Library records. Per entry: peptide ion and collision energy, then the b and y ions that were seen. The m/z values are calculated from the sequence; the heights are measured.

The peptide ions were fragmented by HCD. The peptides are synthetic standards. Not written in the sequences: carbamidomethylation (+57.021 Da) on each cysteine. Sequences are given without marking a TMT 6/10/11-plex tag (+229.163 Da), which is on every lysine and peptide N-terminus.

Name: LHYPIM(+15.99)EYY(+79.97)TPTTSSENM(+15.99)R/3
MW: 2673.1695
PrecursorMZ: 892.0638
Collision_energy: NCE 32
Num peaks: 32
175.119 6 y1
240.660 2 b2^2
322.154 2 y2
322.192 20 b3^2
343.254 15 b1
370.718 21 b4^2
427.260 30 b5^2
436.197 7 y3
480.313 58 b2
500.778 52 b6^2
519.730 25 y9^2
565.299 85 b7^2
570.253 6 y10^2
643.377 100 b3
646.831 34 b8^2
652.272 12 y5
739.304 18 y6
740.429 6 b4
768.346 36 b9^2
818.870 7 b10^2
840.352 22 y7
853.513 34 b5
941.399 14 y8
1000.549 11 b6
1038.452 73 y9
1129.591 8 b7
1139.500 19 y10
1292.655 3 b8
1382.529 13 y11
1535.684 3 b9
1545.593 3 y12
1636.732 2 b10

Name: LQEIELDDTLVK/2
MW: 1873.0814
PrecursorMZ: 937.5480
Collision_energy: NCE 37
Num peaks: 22
343.254 55 b1
376.276 100 y1
471.313 42 b2
475.344 42 y2
588.428 19 y3
600.355 78 b3
689.476 51 y4
713.440 35 b4
804.503 29 y5
842.482 50 b5
919.530 17 y6
955.566 16 b6
1032.614 15 y7
1070.593 26 b7
1161.656 16 y8
1185.620 32 b8
1274.740 10 y9
1286.668 14 b9
1399.752 11 b10
1403.783 6 y10
1498.820 9 b11
1531.842 6 y11

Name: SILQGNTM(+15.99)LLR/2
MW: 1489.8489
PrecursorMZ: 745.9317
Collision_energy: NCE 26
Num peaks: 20
175.119 96 y1
288.203 9 y2
317.202 82 b1
401.287 16 y3
430.286 100 b2
531.292 6 y9^2
543.370 83 b3
649.370 7 y5
671.429 79 b4
728.450 21 b5
763.413 4 y6
820.435 49 y7
842.493 23 b6
943.541 22 b7
948.493 42 y8
1061.577 51 y9
1090.576 21 b8
1174.661 27 y10
1203.661 24 b9
1316.745 26 b10